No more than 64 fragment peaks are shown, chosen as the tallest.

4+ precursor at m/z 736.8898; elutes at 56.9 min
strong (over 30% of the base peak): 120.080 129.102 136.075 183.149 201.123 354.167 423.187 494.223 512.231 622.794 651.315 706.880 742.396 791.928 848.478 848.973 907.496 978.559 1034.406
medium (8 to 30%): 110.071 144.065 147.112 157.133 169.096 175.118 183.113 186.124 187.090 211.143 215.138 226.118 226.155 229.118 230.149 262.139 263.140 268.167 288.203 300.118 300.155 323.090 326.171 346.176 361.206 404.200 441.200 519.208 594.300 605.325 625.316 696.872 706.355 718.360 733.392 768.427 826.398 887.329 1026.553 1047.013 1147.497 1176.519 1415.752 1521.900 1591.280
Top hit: SGFASNREELSALVAPAFAHTSQVLVDK
Estimated probability: 90%
Other candidates: n/a
Modified residues: none | Calculated monoisotopic mass: 2943.5090 Da | Error: +7.1 ppm | Protein match: Multifunctional protein CAD (CAD, P27708) | Protein positions: 565-592 | Species: Homo sapiens | Order not shown by the fragments: S1-A12, P16-A19, H20-L25
Fragment annotation:
110.071 imm H
120.080 imm F
129.102 y1-H2O+
147.112 y1+
262.139 y2+
268.167 int VAP
361.206 y3+
706.880 y13++
733.392 y14-H2O++
742.396 y14++
791.928 y15++
848.478 y16++
848.973 y16++ isotope
1026.553 y9+

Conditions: The sample comes from Homo sapiens. Method used for fragmentation: HCD.